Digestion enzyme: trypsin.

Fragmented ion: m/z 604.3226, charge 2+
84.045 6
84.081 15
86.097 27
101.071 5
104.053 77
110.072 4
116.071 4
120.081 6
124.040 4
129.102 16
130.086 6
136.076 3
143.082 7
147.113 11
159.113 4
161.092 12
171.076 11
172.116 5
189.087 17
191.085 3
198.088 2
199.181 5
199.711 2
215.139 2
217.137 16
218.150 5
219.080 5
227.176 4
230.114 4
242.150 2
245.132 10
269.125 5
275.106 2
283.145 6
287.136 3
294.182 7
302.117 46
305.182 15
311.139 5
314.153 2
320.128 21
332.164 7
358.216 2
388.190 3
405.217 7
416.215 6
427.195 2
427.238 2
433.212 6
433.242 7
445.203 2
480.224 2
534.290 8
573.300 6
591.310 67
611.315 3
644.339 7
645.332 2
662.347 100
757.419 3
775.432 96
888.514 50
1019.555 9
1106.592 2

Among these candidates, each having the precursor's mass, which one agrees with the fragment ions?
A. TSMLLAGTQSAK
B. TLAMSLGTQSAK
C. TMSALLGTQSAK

Answer: A (TSMLLAGTQSAK).

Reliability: high
Assigned peaks:
| m/z | ion |
|---|---|
| 84.045 | imm Q-NH3 |
| 84.081 | imm K-NH3 |
| 86.097 | imm L/I |
| 101.071 | imm Q |
| 104.053 | imm M |
| 129.102 | y1-H2O+ |
| 130.086 | y1-NH3+ |
| 147.113 | y1+ |
| 161.092 | a2+ |
| 171.076 | b2-H2O+ |
| 189.087 | b2+ |
| 191.085 | int(SM-CO) |
| 199.181 | int(LL-CO) |
| 217.137 | int(ML-CO) |
| 218.150 | y2+ |
| 219.080 | int(SM) |
| 227.176 | int(LL) |
| 230.114 | int(TQ) |
| 242.150 | int(LAG) |
| 245.132 | int(ML) |
| 269.125 | int(GTQ-H2O) |
| 287.136 | int(GTQ) |
| 302.117 | b3-H2O+ |
| 305.182 | y3+ |
| 314.153 | int(SML-H2O) |
| 320.128 | b3+ |
| 332.164 | int(SML) |
| 358.216 | int(MLL) |
| 405.217 | a4+ |
| 416.215 | y4-NH3+ |
| 433.212 | b4+ |
| 433.242 | y4+ |
| 534.290 | y5+ |
| 573.300 | y6-H2O+ |
| 591.310 | y6+ |
| 644.339 | y7-H2O+ |
| 662.347 | y7+ |
| 757.419 | y8-H2O+ |
| 775.432 | y8+ |
| 888.514 | y9+ |
| 1019.555 | y10+ |
| 1106.592 | y11+ |